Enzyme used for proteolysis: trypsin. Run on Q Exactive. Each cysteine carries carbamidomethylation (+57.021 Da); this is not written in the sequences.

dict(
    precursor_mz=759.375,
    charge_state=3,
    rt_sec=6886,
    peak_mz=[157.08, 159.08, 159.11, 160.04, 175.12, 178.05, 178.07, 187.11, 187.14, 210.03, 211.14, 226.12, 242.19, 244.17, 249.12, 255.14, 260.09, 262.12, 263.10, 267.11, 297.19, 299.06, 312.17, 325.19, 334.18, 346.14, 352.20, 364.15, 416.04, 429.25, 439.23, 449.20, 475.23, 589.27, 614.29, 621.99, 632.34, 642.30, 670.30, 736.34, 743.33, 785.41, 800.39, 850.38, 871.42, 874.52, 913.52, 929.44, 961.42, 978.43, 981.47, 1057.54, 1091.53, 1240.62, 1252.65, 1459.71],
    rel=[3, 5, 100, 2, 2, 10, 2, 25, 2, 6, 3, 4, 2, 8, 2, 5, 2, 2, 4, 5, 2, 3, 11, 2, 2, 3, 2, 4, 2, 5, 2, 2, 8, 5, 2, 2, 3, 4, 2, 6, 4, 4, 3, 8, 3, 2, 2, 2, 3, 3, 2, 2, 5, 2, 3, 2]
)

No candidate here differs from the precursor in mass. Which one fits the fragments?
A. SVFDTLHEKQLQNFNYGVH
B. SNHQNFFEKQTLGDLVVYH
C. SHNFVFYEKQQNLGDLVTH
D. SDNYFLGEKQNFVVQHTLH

Pick A, SVFDTLHEKQLQNFNYGVH. Matched ions (b and y): 14 for A, 0 for B, 1 for C and 0 for D.

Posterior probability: 99%
Fragment annotation: y2 (255.14) | y3 (312.17) | y4 (475.23) | y5 (589.27) | y6 (736.34) | y7 (850.38) | y8 (978.43) | y9 (1091.53) | b2 (187.11) | b3 (334.18) | b4 (449.20) | b7 (800.39) | b8 (929.44) | b9 (1057.54) | y8-NH3 (961.42) | y12-NH3 (1459.71) | a2 (159.11) | internal NF (262.12) | internal FD (263.10) | internal HE (267.11) | internal FDT-H2O (346.14) | internal TLH (352.20) | internal FDT (364.15)